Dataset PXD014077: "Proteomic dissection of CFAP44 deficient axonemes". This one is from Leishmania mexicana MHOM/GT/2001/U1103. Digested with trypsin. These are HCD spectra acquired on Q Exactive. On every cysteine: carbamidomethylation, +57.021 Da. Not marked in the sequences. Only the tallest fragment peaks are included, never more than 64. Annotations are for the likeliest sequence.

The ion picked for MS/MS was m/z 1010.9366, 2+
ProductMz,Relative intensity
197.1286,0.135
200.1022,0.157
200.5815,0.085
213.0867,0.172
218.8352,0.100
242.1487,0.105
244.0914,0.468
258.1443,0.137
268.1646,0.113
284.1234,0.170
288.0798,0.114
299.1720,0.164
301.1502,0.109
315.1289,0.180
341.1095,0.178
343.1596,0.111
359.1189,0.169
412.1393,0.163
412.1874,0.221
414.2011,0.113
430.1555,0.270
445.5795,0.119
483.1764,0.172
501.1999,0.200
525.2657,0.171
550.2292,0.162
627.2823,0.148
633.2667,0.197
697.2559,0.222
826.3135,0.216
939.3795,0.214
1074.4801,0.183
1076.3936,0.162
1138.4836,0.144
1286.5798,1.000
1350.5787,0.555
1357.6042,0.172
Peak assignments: y4 = 550.2292, y5 +M[Oxidation] = 697.2559, y6 +E = 826.3135, y7 +L = 939.3795, y9 +AQ = 1138.4836, y11 +PD = 1350.5787, b3 +AVA = 242.1487, y2-NH3 = 258.1443, y5-CH4SO = 633.2667, y9-CH4SO = 1074.4801, y12-CH4SO = 1357.6042, internal GAA = 200.1022, internal DGA = 244.0914, internal APD = 284.1234, internal DDG = 288.0798, internal DAQ = 315.1289, internal ADDG = 359.1189, internal PDAQL = 525.2657
ID: AVADDGAAPDAQLEM[Oxidation]CDQK
Reliability: probable, 90%
Formula: C80H129N23O34S2 | Calculated mass: 2019.8514 Da | Matched intensity: 50% | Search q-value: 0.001 | Protein match: Uncharacterized protein (LMXM_05_0260, E9AKD1) | Position in protein: 258-276 | Species: Leishmania mexicana